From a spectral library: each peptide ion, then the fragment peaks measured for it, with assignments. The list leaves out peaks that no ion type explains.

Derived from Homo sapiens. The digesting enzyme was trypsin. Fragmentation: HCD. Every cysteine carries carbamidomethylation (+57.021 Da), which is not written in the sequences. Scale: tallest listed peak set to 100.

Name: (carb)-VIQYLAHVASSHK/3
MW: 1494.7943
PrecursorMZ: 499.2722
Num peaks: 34
110.07 61 imm. H
115.09 100 a1
129.10 24 y1-H2O
130.09 13 y1-NH3
136.08 18 imm. Y
143.08 53 b1
147.11 20 y1
181.11 3 int. AH-CO
209.10 11 int. AH
242.15 32 int. IQ
249.16 12 int. YL-CO
256.16 5 b2
264.13 12 int. QY-CO
266.16 6 y2-H2O
277.16 5 int. YL
284.17 11 y2
292.13 9 int. QY
383.20 13 y7++
384.22 3 b3
405.21 14 int. IQY
418.72 10 y8++
458.24 13 y4
511.26 6 y5-H2O
529.27 27 y5
556.80 12 y10++
610.33 3 y6-H2O
611.82 13 y11-H2O++
612.32 29 y11-NH3++
628.34 18 y6
677.37 5 y12++
677.87 5 y12++ isotope
765.40 26 y7
836.43 20 y8
949.51 13 y9
How sure: 0.99

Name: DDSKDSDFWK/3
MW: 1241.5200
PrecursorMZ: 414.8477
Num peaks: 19
120.08 75 imm. F
129.10 100 y1-H2O
130.09 24 y1-NH3
147.11 39 y1
159.09 65 imm. W
203.07 39 a2
231.06 30 b2
316.17 10 y2-NH3
331.16 9 int. DSK
333.19 57 y2
350.13 10 int. SDF
454.71 9 y7-NH3++
463.22 20 y7++
480.26 42 y3
506.74 35 y8++
555.25 10 y9-H2O++
595.29 15 y4
682.32 18 y5
797.35 63 y6
How sure: 0.99